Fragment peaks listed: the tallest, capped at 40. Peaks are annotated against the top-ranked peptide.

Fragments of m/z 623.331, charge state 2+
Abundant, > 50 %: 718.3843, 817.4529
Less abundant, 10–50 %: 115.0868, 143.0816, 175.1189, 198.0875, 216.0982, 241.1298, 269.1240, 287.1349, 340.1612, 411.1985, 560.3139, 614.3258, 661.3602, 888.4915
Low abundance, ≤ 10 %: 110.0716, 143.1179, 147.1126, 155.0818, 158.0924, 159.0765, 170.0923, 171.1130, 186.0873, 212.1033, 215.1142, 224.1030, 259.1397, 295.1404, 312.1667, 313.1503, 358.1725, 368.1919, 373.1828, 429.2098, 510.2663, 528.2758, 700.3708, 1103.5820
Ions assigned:
mz,ion
175.12,y1
560.31,y5
661.36,y6
718.38,y7
817.45,y8
888.49,y9
1103.58,y12
143.08,b2
358.17,b5
429.21,b6
528.28,b7
158.09,y1-NH3
259.14,y2-NH3
373.18,y3-NH3
700.37,y7-H2O
340.16,b5-H2O
411.20,b6-H2O
510.27,b7-H2O
115.09,a2
614.33,precursor-H2O++
143.12,AV-CO internal
159.08,GT internal
171.11,AV internal
186.09,AGG internal
198.09,NT-H2O internal
216.10,NT internal
287.13,AGGT internal
Best candidate: AAGGTAVGTGLNTR, 99%
Modified residues: none
Formula: C50H88N18O19
Bond coverage: 7 of 13
Neutral mass: 1244.647 Da
Residues whose order the peaks leave open: G3-T5, G10-T13

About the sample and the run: Digestion of the proteins employed trypsin. Data were collected with HCD fragmentation on Q Exactive.